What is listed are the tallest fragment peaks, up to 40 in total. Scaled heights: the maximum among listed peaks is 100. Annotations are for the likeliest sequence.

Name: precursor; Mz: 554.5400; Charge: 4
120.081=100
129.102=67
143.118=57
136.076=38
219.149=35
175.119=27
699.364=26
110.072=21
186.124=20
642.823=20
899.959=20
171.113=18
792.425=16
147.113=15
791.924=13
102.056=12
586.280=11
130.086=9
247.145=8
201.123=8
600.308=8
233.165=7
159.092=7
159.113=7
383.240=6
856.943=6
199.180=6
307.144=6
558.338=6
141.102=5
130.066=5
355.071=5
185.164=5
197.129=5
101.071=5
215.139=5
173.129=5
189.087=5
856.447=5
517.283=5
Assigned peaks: 102.056 imm(E), 120.081 imm(F), 143.118 a2, 171.113 b2, 175.119 y1, 186.124 int GK, 197.129 int LT-H2O, 215.139 int LT, 219.149 int VF-CO, 247.145 int VF, 586.280 y10++, 600.308 y16+++, 642.823 y11++, 699.364 y12++, 791.924 y14++, 792.425 y14++ iso1, 856.447 y15++, 856.943 y15++ iso1, 899.959 y16++
Proposed sequence: AVFVSEGKILTTGFSRMSER
ID confidence: 90%
Runners-up: nothing close
Modified residues: none; Calculated monoisotopic mass: 2214.1467 Da; Protein: Coronin-1A (CORO1A, P31146); Residues: 226-245; Protein's organism: Homo sapiens

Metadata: Sample organism: Homo sapiens. Experimental condition: material: peripheral blood mononuclear cells; treatment: inflammatory stimulation plus dexamethasone; extract: nuclear proteins; method: Q Exactive LC-MS/MS. Proteins were proteolysed with trypsin. Dissociation method: HCD.